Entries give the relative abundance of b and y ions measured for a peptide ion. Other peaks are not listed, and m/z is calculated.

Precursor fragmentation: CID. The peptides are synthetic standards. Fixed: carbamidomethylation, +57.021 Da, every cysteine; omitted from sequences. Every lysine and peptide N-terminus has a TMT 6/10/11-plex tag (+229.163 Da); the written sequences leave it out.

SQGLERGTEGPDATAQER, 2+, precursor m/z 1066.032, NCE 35
304.16[1] = y2; 445.26[2] = b2; 472.73[2] = y9++
502.28[2] = b3; 503.26[4] = y4; 537.25[8] = y10++
587.77[4] = y11++; 604.30[3] = y5; 615.37[8] = b4
616.28[4] = y12++; 622.83[2] = b10++; 671.35[13] = b11++
675.34[80] = y6; 694.33[5] = y13++; 728.87[9] = b12++
744.41[11] = b5; 758.85[1] = y14++; 764.38[2] = b13++
790.37[2] = y7; 814.91[5] = b14++; 843.91[6] = y16++
850.43[1] = b15++; 887.42[3] = y8; 900.51[9] = b6
907.93[1] = y17++; 914.46[5] = b16++; 944.44[34] = y9
957.53[6] = b7; 978.98[12] = b17++; 1058.58[1] = b8
1174.53[2] = y11; 1187.62[39] = b9; 1231.55[9] = y12
1244.64[3] = b10; 1341.70[1] = b11; 1387.66[6] = y13
1456.72[100] = b12; 1527.76[2] = b13; 1628.81[1] = b14
1699.84[1] = b15; 1827.90[5] = b16; 1956.95[14] = b17

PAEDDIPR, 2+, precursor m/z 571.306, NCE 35
175.12[5] = y1; 272.17[8] = y2; 385.26[86] = y3
398.26[2] = b2; 500.28[38] = y4; 527.30[7] = b3
615.31[5] = y5; 642.33[40] = b4; 744.35[2] = y6
757.36[100] = b5; 815.39[2] = y7; 870.44[16] = b6
967.49[3] = b7

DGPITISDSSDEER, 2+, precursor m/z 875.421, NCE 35
304.16[14] = y2; 345.20[25] = b1; 402.22[7] = b2
433.20[24] = y3; 499.27[3] = b3; 548.23[3] = y4
612.36[19] = b4; 635.26[2] = y5; 713.40[18] = b5
722.30[100] = y6; 826.49[20] = b6; 837.32[5] = y7
913.52[6] = b7; 924.35[18] = y8; 1028.55[82] = b8
1037.44[11] = y9; 1115.58[5] = b9; 1138.49[16] = y10
1202.61[3] = b10; 1251.57[2] = y11; 1317.64[30] = b11
1348.62[9] = y12; 1405.64[36] = y13; 1446.68[14] = b12
1575.72[9] = b13